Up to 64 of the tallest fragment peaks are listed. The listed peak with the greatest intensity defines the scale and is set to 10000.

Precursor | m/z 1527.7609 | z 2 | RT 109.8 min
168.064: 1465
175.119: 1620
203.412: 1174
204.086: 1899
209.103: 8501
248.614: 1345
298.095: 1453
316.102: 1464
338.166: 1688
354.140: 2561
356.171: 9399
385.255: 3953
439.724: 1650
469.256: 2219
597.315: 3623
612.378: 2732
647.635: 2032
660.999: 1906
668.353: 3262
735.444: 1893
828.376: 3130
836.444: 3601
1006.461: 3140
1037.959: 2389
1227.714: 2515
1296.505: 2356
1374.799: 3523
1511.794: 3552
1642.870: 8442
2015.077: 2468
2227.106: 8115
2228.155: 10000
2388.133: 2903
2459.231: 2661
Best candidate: AHFLQAC[Carbamidomethyl]PDC[Carbamidomethyl]LVMHFSNTITVAGVPIR - 99%
Mods: carbamidomethylation on C7 and carbamidomethylation on C10
Calculated monoisotopic mass: 3053.5038 Da
Precursor error: +1.1 ppm
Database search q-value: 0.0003
From protein: Saxitoxin and tetrodotoxin-binding protein 1 (LOC106611802, A0A1S3SU51)
Position in protein: 126-152
Protein's organism: Salmo salar
Neutral mass: 3053.507 Da
Assignments: 175.119 (y1), 209.103 (b2), 338.166 (b3-H2O), 356.171 (b3), 385.255 (y3), 469.256 (b4), 597.315 (b5), 612.378 (y6), 668.353 (b6), 828.376 (b7), 1227.714 (y12), 1642.870 (y15), 2015.077 (y18), 2227.106 (y20)

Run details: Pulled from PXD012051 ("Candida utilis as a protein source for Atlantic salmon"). Species sampled: Salmo salar. Conditions of this sample: material: blood plasma. The digesting enzyme was trypsin. Note that the instrument was Q Exactive.